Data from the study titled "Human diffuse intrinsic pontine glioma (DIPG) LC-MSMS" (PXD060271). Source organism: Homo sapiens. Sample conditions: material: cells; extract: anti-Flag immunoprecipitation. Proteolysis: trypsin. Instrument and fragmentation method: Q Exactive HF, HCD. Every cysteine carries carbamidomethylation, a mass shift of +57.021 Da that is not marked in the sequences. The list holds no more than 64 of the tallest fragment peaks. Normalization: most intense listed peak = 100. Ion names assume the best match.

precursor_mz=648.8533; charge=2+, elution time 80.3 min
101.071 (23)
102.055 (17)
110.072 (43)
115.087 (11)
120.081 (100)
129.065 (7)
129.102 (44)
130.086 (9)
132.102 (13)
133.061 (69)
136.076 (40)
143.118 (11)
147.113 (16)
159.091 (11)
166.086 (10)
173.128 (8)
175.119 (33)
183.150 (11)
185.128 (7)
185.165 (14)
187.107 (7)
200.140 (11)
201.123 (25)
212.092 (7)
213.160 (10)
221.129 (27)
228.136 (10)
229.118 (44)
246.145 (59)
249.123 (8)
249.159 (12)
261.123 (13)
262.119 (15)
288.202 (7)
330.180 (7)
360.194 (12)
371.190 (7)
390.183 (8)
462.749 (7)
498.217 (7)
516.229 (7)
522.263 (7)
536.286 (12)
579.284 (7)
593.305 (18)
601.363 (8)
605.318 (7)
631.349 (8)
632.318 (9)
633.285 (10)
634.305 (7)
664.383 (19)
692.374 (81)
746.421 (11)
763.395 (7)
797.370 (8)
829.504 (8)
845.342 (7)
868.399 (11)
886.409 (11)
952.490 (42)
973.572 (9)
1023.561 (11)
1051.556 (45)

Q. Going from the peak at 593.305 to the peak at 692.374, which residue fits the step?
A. The residue mass of valine (V) is 99.068, which matches the gap of 99.069.

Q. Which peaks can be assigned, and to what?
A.
mz,ion
110.07,imm(H)
133.06,y1
136.08,imm(Y)
143.12,a2
185.17,internal VI-CO
213.16,internal VI
228.14,y2-H2O
229.12,y2-NH3
246.15,y2
261.12,internal PY
360.19,internal VPY
536.29,b5
593.31,b6
664.38,a7
692.37,b7
952.49,b9
1023.56,a10
1051.56,b10

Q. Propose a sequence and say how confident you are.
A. GIDIHGVPYVIN
Match confidence: secure

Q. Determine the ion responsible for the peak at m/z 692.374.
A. For m/z 692.374, the assignment is b7: the first 7 residues (GIDIHGV), charge 1+.